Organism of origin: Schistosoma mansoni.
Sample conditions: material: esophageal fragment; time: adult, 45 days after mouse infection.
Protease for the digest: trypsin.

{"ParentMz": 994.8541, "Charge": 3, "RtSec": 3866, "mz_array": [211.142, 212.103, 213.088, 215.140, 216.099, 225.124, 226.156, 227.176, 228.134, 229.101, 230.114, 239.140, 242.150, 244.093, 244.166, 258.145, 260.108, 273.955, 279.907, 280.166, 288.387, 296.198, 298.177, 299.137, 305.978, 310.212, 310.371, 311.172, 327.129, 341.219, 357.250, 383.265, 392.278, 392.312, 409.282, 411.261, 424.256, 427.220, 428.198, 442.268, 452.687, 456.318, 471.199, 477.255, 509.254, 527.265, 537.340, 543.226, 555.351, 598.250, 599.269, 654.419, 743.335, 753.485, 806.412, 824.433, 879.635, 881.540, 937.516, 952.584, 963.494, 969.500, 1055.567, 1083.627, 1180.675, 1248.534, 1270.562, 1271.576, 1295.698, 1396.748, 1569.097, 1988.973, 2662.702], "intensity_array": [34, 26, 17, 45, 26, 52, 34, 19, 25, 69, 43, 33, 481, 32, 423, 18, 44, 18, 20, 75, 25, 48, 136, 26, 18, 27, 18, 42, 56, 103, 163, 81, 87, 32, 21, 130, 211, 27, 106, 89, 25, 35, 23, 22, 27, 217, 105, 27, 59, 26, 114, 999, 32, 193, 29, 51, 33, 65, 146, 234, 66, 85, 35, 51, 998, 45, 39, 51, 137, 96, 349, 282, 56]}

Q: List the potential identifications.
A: LQVTIGQSVENTSTQTDPMAQVPTVLPK (confidence 0.99)

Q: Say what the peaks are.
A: [(211.142, "internal-LP"), (212.103, "internal-TQ-H2O"), (213.088, "internal-DP"), (215.140, "internal-TI"), (216.099, "internal-QS"), (225.124, "b2-NH3"), (226.156, "y2-H2O"), (228.134, "internal-QV"), (229.101, "internal-PM"), (230.114, "internal-TQ"), (242.150, "b2"), (244.093, "internal-EN"), (244.166, "y2"), (280.166, "internal-VPT-H2O"), (298.177, "internal-VPT"), (310.212, "internal-VLP"), (341.219, "b3"), (357.250, "y3"), (411.261, "internal-PTVL"), (424.256, "b4-H2O"), (428.198, "internal-PMAQ"), (442.268, "b4"), (456.318, "y4"), (527.265, "internal-PMAQV"), (537.340, "b5-H2O"), (555.351, "b5"), (654.419, "y6"), (753.485, "y7"), (881.540, "y8"), (952.584, "y9"), (1055.567, "b10"), (1083.627, "y10"), (1180.675, "y11"), (1295.698, "y12"), (1396.748, "y13")]

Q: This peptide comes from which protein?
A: Protein CASC3 (A0A5K4F2I5), residues 23 to 50.

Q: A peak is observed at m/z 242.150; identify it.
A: The ion b2 accounts for m/z 242.150: the first 2 residues (LQ), charge 1+.